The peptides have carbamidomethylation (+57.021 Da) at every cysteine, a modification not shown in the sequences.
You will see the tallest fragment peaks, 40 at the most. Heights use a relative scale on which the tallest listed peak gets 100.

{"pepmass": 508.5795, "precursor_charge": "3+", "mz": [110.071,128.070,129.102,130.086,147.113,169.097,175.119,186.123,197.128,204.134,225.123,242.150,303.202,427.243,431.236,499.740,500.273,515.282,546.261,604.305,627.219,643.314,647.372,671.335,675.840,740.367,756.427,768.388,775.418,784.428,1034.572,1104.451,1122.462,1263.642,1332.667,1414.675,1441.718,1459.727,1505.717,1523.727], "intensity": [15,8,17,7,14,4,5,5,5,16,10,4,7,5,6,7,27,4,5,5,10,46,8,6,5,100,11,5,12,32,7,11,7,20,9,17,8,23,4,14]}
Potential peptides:
- [+26.0157]-M[+15.9949]SGGDHIHSGTVVGK (good)
Mods: an acetaldehyde adduct on the N-terminus and oxidation on M1
Precursor mass error: -2.1 ppm
Share of listed intensity explained: 38%
Measured neutral mass: 1522.717 Da
Order not fixed by the main ion series: G3-D5, S9-T11
Labelled peaks: 110.071 is imm H; 129.102 is y1-18; 130.086 is y1-17; 147.113 is y1; 186.123 is y2-18; 204.134 is y2; 303.202 is y3; 627.219 is b6; 647.372 is y7; 675.840 is y14(2+); 784.428 is y8; 1034.572 is y10; 1104.451 is b11-18; 1122.462 is b11; 1263.642 is y13; 1332.667 is y14-18; 1523.727 is precursor

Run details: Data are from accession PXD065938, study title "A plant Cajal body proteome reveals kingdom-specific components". The sample analysed here came from Nicotiana benthamiana. Sample details: material: leaf nuclear fractions and isolated Cajal bodies; extract: fluorescence-activated sorted nuclei and particles, crosslink reversed; method: label-free, Orbitrap Exploris 480, top20 HCD; pooled peak list. Protein digestion was performed with trypsin. Fragment peaks have been charge-reduced to 1+ wherever their charge could be determined.